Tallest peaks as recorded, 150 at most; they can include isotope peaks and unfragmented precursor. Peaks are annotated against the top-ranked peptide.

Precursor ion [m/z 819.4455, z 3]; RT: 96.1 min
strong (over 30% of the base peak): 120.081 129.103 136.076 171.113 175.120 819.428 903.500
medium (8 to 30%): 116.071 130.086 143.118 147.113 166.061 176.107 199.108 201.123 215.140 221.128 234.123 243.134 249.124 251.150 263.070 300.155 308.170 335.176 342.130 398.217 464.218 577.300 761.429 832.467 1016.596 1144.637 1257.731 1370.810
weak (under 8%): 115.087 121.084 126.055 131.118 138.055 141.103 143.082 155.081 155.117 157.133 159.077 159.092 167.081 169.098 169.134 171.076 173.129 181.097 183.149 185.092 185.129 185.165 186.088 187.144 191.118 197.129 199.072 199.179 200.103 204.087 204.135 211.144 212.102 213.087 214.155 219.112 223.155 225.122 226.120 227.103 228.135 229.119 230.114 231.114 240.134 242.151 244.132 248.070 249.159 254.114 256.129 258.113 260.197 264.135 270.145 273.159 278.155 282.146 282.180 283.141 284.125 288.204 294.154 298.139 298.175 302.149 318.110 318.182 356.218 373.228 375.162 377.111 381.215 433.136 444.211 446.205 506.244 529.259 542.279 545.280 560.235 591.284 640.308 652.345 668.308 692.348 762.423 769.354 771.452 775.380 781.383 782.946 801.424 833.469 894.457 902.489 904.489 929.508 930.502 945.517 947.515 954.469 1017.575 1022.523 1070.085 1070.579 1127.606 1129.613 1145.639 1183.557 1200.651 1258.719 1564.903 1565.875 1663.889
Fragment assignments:
* 175.120 = y(1) +R
* 761.429 = y(7)
* 381.215 = y(7)^2
* 832.467 = y(8) +A
* 903.500 = y(9) +A
* 1016.596 = y(10) +I
* 1144.637 = y(11) +Q
* 1257.731 = y(12) +I
* 1370.810 = y(13) +L
* 1564.903 = y(15) +GH
* 782.946 = y(15)^2
* 1070.085 = y(21)^2
* 171.113 = b(2) +VA
* 318.182 = b(3) +F
* 545.280 = b(6)-18
* 143.118 = a(2)
* 200.103 = AAG internal
* 308.170 = GHL internal
* 120.081 = imm. F
* 121.084 = imm. F+i
* 833.469 = y(8)+i
* 1070.579 = y(21)^2+i
* 1145.639 = y(11)+i
Putative peptide: VAFTGSTEVGHLIQIAAGSSNLKR (strong, 90%)
Modifications: none; Monoisotopic mass: 2455.3183 Da; Error: -1.5 ppm; Explained intensity: 36%; Cleavages seen: 11 of 23; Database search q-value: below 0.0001; Protein match: Aldehyde dehydrogenase domain-containing protein (ALDH2, A0ABI8ADG5); Taxon: Felis catus; Observed mass: 2455.315 Da; Residues the ladder does not order: V1-A2, T4-V9, G10-H11, G18-K23

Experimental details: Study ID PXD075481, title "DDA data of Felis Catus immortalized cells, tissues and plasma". Biological source: Felis catus. Experimental condition: material: brain tissue; health: healthy. Enzyme: trypsin. Fragmentation: HCD; instrument: Q Exactive HF.